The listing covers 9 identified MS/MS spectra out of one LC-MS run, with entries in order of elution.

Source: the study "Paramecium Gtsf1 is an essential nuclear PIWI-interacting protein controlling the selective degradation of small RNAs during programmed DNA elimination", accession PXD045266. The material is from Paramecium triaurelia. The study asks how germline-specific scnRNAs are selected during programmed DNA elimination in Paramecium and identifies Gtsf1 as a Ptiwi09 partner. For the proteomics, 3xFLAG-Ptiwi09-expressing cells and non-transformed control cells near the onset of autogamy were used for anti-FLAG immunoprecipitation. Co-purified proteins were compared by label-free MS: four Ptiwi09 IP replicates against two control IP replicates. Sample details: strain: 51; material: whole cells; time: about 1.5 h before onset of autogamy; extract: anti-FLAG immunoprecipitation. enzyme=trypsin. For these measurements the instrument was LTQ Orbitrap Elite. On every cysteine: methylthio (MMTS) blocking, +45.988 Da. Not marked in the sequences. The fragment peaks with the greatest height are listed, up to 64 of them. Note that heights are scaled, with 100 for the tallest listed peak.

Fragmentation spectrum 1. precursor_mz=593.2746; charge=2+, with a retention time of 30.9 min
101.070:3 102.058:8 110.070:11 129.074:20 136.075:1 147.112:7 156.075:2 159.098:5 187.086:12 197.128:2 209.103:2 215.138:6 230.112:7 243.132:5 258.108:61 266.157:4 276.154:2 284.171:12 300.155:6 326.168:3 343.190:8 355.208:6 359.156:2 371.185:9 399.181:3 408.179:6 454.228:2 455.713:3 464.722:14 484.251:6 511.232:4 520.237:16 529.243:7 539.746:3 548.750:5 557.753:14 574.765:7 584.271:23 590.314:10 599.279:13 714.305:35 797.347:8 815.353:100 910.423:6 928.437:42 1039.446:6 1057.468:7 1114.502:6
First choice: AGELTDDEAHK (prob. 99%)
Mass error: +3.1 ppm
Bonds covered: 10 of 10
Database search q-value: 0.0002
Peak identities:
147.112 → y(1) +K
284.171 → y(2) +H
355.208 → y(3) +A
484.251 → y(4) +E
599.279 → y(5) +D
714.305 → y(6) +D
815.353 → y(7) +T
408.179 → y(7) 2+
928.437 → y(8) +L
464.722 → y(8) 2+
529.243 → y(9) 2+ +E
1114.502 → y(10) +G
557.753 → y(10) 2+
258.108 → b(3) +AGE
797.347 → y(7)-H2O
910.423 → y(8)-H2O
455.713 → y(8)-H2O 2+
520.237 → y(9)-H2O 2+
548.750 → y(10)-H2O 2+
454.228 → b(5)-H2O
101.070 → a(2)
230.112 → a(3)
584.271 → precursor-H2O 2+
197.128 → LT-H2O internal
209.103 → AH internal
215.138 → LT internal
243.132 → EL internal
300.155 → GEL internal
110.070 → imm H

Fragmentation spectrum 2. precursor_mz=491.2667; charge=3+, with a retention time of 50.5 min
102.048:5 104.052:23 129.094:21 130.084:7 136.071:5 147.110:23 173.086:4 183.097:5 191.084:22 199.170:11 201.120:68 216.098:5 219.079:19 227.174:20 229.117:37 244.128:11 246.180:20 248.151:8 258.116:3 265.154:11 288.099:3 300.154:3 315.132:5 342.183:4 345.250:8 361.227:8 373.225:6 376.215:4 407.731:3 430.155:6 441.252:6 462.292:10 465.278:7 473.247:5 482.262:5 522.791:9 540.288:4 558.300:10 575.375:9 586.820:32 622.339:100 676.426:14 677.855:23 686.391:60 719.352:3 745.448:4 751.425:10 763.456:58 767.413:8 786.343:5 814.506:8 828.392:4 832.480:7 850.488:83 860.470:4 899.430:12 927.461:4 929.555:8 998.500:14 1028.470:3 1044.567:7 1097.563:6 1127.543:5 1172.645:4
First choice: VEAGADDKPMIVVK (prob. 99%)
Mass error: +2.1 ppm
Bonds covered: 9 of 13
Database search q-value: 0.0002
Peak identities:
147.110 → y(1) +K
246.180 → y(2) +V
345.250 → y(3) +V
814.506 → y(7)
929.555 → y(8) +D
465.278 → y(8) 2+
1044.567 → y(9) +D
522.791 → y(9) 2+
558.300 → y(10) 2+ +A
1172.645 → y(11) +G
586.820 → y(11) 2+
622.339 → y(12) 2+ +A
229.117 → b(2) +VE
300.154 → b(3) +A
1127.543 → b(11)
130.084 → y(1)-NH3
677.855 → y(13)-H2O 2+
201.120 → a(2)
244.128 → DK internal
315.132 → AGAD internal
342.183 → PMI internal
441.252 → PMIV internal
104.052 → imm M

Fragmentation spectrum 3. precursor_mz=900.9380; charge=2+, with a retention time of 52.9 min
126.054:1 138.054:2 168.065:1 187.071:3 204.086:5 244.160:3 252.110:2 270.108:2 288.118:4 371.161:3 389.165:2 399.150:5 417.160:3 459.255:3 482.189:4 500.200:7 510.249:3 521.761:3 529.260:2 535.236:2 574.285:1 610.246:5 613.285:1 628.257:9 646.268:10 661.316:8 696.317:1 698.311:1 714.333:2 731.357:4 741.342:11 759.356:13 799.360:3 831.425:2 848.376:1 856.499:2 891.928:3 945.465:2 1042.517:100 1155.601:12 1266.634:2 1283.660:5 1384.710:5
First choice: ETGETQIPNAVSDNTPK (prob. 99%)
Mass error: +4.3 ppm
Bonds covered: 10 of 16
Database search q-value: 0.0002
Peak identities:
459.255 → y(4)
574.285 → y(5) +D
661.316 → y(6) +S
831.425 → y(8) +AV
945.465 → y(9) +N
1042.517 → y(10) +P
521.761 → y(10) 2+
1155.601 → y(11) +I
1283.660 → y(12) +Q
1384.710 → y(13) +T
288.118 → b(3) +ETG
417.160 → b(4) +E
646.268 → b(6) +TQ
759.356 → b(7) +I
1266.634 → y(12)-NH3
270.108 → b(3)-H2O
399.150 → b(4)-H2O
500.200 → b(5)-H2O
628.257 → b(6)-H2O
741.342 → b(7)-H2O
389.165 → a(4)
731.357 → a(7)
891.928 → precursor-H2O 2+
187.071 → GE internal

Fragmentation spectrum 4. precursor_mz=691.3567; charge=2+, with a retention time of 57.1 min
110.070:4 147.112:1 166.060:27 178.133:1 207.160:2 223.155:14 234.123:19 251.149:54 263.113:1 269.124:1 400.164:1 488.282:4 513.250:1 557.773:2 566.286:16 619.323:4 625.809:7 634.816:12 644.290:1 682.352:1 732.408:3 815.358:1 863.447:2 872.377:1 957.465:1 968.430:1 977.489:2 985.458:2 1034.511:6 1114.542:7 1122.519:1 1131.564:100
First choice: IHPGNMLMGNGLK (prob. 99%)
Mass error: -1.3 ppm
Bonds covered: 10 of 12
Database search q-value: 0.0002
Peak identities:
147.112 → y(1) +K
488.282 → y(5)
619.323 → y(6) +M
732.408 → y(7) +L
863.447 → y(8) +M
977.489 → y(9) +N
1034.511 → y(10) +G
1131.564 → y(11) +P
566.286 → y(11) 2+
634.816 → y(12) 2+ +H
251.149 → b(2) +IH
1122.519 → b(11)
1114.542 → y(11)-NH3
557.773 → y(11)-NH3 2+
223.155 → a(2)
682.352 → precursor-H2O 2+
269.124 → PGN internal
400.164 → PGNM internal
513.250 → PGNML internal
644.290 → PGNMLM internal
110.070 → imm H

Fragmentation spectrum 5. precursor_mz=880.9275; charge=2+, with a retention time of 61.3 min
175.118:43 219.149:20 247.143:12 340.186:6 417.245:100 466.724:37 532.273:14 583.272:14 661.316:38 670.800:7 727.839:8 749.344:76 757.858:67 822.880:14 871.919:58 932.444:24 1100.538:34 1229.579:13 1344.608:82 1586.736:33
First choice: VFPIEQDRDEDLER (prob. 90%)
Mass error: +1.6 ppm
Bonds covered: 6 of 13
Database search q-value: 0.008
Peak identities:
175.118 → y(1) +R
417.245 → y(3) +LE
532.273 → y(4) +D
661.316 → y(5) +E
932.444 → y(7) +RD
466.724 → y(7) 2+
757.858 → y(12) 2+
247.143 → b(2) +VF
1100.538 → b(9)
1229.579 → b(10) +E
1344.608 → b(11) +D
1586.736 → b(13) +LE
749.344 → y(12)-NH3 2+
822.880 → y(13)-NH3 2+
219.149 → a(2)
871.919 → precursor-H2O 2+
340.186 → PIE internal
583.272 → PIEQD internal

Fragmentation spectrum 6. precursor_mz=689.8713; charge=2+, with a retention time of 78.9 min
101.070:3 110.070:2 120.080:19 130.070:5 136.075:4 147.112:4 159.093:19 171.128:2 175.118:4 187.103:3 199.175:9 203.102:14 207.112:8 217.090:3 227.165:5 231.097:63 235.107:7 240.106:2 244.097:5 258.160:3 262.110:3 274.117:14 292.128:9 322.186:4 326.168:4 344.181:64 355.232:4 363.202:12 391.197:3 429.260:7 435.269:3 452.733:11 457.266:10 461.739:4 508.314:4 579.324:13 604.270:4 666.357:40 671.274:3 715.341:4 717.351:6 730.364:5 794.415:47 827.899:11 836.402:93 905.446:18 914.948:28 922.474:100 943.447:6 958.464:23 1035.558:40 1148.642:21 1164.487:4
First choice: TELIQQSGSLFR (prob. 99%)
Mass error: +2.0 ppm
Bonds covered: 9 of 11
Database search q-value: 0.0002
Peak identities:
175.118 → y(1) +R
322.186 → y(2) +F
435.269 → y(3) +L
579.324 → y(5) +GS
666.357 → y(6) +S
794.415 → y(7) +Q
922.474 → y(8) +Q
461.739 → y(8) 2+
1035.558 → y(9) +I
1148.642 → y(10) +L
231.097 → b(2) +TE
344.181 → b(3) +L
457.266 → b(4) +I
905.446 → y(8)-NH3
452.733 → y(8)-H2O 2+
326.168 → b(3)-H2O
203.102 → a(2)
355.232 → LIQ internal
101.070 → imm Q
120.080 → imm F

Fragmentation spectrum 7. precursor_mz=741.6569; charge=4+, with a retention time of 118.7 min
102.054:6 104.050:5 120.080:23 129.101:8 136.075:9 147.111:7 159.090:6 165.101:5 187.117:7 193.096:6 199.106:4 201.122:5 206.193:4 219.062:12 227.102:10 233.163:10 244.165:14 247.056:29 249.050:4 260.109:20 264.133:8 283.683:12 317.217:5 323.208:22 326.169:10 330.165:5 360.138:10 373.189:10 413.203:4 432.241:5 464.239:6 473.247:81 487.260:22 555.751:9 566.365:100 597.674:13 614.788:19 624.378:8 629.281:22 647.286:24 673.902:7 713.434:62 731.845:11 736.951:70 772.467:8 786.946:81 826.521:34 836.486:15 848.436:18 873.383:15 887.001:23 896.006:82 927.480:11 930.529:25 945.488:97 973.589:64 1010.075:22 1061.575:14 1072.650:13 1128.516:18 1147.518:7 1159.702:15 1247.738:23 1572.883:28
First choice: MQIFVKTLTGKTITLDVEPSDTIDAVK (prob. 90%)
Mass error: +1.6 ppm
Bonds covered: 8 of 26
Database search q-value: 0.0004
Peak identities:
147.111 → y(1) +K
317.217 → y(3) +AV
432.241 → y(4) +D
848.436 → y(8)
945.488 → y(9) +P
473.247 → y(9) 2+
260.109 → b(2) +MQ
373.189 → b(3) +I
896.006 → b(16) 2+
597.674 → b(16) 3+
1010.075 → b(18) 2+ +VE
129.101 → y(1)-H2O
927.480 → y(9)-H2O
464.239 → y(9)-H2O 2+
887.001 → b(16)-H2O 2+
326.169 → VEP internal
330.165 → TLD internal
413.203 → VEPS internal
629.281 → PSDTID internal
102.054 → imm E
104.050 → imm M
120.080 → imm F

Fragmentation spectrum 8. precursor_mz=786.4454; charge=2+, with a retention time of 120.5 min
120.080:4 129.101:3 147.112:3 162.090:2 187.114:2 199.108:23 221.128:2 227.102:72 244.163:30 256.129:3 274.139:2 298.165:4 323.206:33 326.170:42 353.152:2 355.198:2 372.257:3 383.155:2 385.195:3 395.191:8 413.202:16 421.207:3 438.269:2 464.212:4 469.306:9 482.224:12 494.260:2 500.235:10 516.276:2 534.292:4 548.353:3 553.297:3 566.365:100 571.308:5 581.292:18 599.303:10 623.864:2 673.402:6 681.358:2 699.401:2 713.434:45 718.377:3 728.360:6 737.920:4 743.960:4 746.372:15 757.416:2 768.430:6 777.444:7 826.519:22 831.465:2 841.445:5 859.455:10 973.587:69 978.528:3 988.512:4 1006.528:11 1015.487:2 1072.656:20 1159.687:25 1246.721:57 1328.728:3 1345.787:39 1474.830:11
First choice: SLETPAFLAKNPVGK (prob. 85%)
Mass error: +2.8 ppm
Bonds covered: 4 of 14
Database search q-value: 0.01
Peak identities:
147.112 → y(1) +K
713.434 → y(7)
826.519 → y(8) +L
973.587 → y(9) +F
599.303 → b(6)
746.372 → b(7) +F
859.455 → b(8) +L
129.101 → y(1)-H2O
413.202 → b(4)-H2O
581.292 → b(6)-H2O
728.360 → b(7)-H2O
841.445 → b(8)-H2O
571.308 → a(6)
718.377 → a(7)
831.465 → a(8)
777.444 → precursor-H2O 2+
120.080 → imm F

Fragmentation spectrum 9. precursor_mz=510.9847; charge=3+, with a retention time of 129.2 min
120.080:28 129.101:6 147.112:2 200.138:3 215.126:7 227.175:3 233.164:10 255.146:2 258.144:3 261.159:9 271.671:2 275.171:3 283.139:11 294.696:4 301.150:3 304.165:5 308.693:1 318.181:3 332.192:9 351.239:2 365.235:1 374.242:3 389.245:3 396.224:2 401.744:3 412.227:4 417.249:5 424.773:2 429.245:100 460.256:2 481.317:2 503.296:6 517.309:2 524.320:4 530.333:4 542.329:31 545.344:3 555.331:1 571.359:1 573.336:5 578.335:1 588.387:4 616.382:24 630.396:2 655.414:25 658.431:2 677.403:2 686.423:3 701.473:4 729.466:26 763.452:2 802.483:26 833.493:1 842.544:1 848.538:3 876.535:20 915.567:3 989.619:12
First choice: AKVGFLLFLLPGQK (prob. 99%)
Mass error: -0.7 ppm
Bonds covered: 10 of 13
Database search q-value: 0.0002
Peak identities:
147.112 → y(1) +K
275.171 → y(2) +Q
332.192 → y(3) +G
429.245 → y(4) +P
215.126 → y(4) 2+
542.329 → y(5) +L
271.671 → y(5) 2+
655.414 → y(6) +L
802.483 → y(7) +F
401.744 → y(7) 2+
915.567 → y(8) +L
200.138 → b(2) +AK
503.296 → b(5) +VGF
616.382 → b(6) +L
308.693 → b(6) 2+
729.466 → b(7) +L
365.235 → b(7) 2+
876.535 → b(8) +F
989.619 → b(9) +L
129.101 → y(1)-H2O
258.144 → y(2)-NH3
588.387 → a(6)
701.473 → a(7)
848.538 → a(8)
227.175 → LL internal
233.164 → FL-CO internal
261.159 → FL internal
283.139 → PGQ internal
304.165 → VGF internal
318.181 → GFL internal
374.242 → FLL internal
396.224 → LPGQ internal
417.249 → VGFL internal
120.080 → imm F